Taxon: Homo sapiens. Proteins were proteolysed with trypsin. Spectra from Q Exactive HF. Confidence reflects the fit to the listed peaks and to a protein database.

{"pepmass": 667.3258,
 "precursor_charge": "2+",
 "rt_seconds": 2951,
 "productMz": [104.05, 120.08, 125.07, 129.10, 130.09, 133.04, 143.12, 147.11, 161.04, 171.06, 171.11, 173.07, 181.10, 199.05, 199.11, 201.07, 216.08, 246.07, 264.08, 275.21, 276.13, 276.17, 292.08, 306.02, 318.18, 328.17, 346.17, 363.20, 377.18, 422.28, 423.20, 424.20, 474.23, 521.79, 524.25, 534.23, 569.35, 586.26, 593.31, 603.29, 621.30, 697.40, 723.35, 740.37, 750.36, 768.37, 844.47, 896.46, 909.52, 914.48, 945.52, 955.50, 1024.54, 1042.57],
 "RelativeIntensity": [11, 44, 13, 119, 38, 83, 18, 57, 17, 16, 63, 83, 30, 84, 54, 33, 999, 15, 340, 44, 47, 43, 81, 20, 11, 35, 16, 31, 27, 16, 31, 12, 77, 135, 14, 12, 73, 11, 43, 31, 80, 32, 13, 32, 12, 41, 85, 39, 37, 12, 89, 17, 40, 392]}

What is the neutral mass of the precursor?
From (m/z − 1.00728) × 2 we get 1332.637 Da.

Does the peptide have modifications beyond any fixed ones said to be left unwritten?
Yes, list carbamidomethylation on C1.

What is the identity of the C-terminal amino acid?
Lysine, symbol K.

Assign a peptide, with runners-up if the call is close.
C[Carbamidomethyl]MPTFQFFKK - firm, 99%

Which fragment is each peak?
imm M at 104.05 | imm F at 120.08 | y1-H2O+ at 129.10 | y1-NH3+ at 130.09 | a1+ at 133.04 | y1+ at 147.11 | internal PT-CO at 171.11 | internal PT-H2O at 181.10 | internal PT at 199.11 | a2+ at 264.08 | y2+ at 275.21 | internal FQ at 276.13 | internal FK at 276.17 | b2+ at 292.08 | internal PTF-H2O at 328.17 | internal PTF at 346.17 | internal TFQ at 377.18 | y3+ at 422.28 | internal PTFQ at 474.23 | y8++ at 521.79 | internal TFQF at 524.25 | y4+ at 569.35 | internal PTFQF at 621.30 | y5+ at 697.40 | internal PTFQFF at 768.37 | y6+ at 844.47 | y7+ at 945.52 | y8-H2O+ at 1024.54 | y8+ at 1042.57

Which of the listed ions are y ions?
y1, y2, y3, y4, y5, y6, y7 and y8.

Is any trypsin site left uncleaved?
The count is 1, after K9.

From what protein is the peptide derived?
Thioredoxin (TXN, P10599), residues 73 to 82.

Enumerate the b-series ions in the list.
b2.